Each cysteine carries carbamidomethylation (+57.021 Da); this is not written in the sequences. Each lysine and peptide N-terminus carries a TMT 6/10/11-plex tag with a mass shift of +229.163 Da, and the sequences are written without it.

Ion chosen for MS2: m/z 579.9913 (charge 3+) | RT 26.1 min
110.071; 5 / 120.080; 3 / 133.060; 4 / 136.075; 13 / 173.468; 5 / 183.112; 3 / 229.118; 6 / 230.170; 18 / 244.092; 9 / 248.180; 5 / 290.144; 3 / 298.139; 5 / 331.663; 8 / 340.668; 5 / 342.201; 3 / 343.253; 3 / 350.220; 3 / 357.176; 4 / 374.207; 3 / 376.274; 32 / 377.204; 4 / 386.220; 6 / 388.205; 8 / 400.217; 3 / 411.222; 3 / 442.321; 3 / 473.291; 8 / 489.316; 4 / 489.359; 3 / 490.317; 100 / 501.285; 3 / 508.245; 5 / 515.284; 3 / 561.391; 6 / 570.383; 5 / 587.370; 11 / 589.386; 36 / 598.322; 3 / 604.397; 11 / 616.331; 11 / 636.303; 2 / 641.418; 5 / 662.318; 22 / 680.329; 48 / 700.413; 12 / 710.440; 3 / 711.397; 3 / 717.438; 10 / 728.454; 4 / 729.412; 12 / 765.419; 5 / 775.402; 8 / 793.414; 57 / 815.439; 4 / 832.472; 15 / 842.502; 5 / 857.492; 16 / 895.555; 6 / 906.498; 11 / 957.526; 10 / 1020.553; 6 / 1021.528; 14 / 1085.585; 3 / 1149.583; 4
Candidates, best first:
1. M(ox)MATLLDQVNK (85%)
2. MM(ox)ATLLDQVNK (10%)
PTMs: oxidation on M1
Bond coverage: 9 of 10
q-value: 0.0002
Source protein: Hsp90 chaperone protein kinase-targeting subunit (CTHT_0026190, G0S6B8)
Residues: 127-137
Protein's organism: Chaetomium thermophilum
Observed mass: 1736.952 Da
Order not fixed by the main ion series: A3-T4
Ion assignments (first sequence):
LD internal: 229.118
tag ion: 230.170
DQ internal: 244.092
LLD internal: 342.201
LDQ internal: 357.176
y1: 376.274
b1: 377.204
y2: 490.317
b2: 508.245
b3-CH4SO: 515.284
y3: 589.386
b4-CH4SO: 616.331
b4-H2O: 662.318
b4: 680.329
y4-NH3: 700.413
y4: 717.438
b5-CH4SO: 729.412
a5: 765.419
b5-H2O: 775.402
b5: 793.414
y5-NH3: 815.439
y5: 832.472
b6-CH4SO: 842.502
b6: 906.498
b7-CH4SO: 957.526
b7: 1021.528
b8-CH4SO: 1085.585
b8: 1149.583

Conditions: Sample source (organism): Thermochaetoides thermophila. Sample conditions: strain: CGMCC 3.17990; material: mycelium; medium: CCM medium; time: 3 days growth; temperature: 30, 50 and 55 °C mixed in one TMT set; fraction: 14. Digestion: trypsin. Spectra were recorded on Q Exactive Plus using HCD fragmentation.